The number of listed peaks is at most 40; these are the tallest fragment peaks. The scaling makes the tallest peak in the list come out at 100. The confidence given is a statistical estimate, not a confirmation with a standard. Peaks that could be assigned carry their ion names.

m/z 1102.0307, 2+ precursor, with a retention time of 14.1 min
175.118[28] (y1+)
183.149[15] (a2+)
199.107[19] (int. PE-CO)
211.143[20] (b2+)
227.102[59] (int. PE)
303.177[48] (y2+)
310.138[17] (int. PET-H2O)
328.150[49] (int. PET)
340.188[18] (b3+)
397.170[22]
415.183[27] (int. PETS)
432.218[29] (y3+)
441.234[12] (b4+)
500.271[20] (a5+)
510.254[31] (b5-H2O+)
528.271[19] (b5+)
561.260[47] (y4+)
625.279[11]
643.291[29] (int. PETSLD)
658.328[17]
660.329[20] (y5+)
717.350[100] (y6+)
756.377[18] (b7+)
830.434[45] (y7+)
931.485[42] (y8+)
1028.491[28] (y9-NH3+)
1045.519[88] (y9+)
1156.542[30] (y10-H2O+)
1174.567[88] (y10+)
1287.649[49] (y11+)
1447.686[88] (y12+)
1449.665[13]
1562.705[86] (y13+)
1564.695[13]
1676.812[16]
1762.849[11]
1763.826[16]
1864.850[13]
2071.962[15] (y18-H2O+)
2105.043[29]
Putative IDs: {"IPETSLDC(+57.02)LENTLGVEEQR": 0.99}
Molecular formula: C91H151N25O36S
Monoisotopic mass: 2202.0474 Da
Precursor mass error: -0.3 ppm
Cleavages seen: 17 of 18
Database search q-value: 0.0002
Order not fixed by the main ion series: I1-P2

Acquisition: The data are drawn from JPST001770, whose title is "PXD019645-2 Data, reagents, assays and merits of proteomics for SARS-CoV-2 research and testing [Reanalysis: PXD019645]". Proteins were digested with trypsin. Spectra from Orbitrap Fusion Lumos.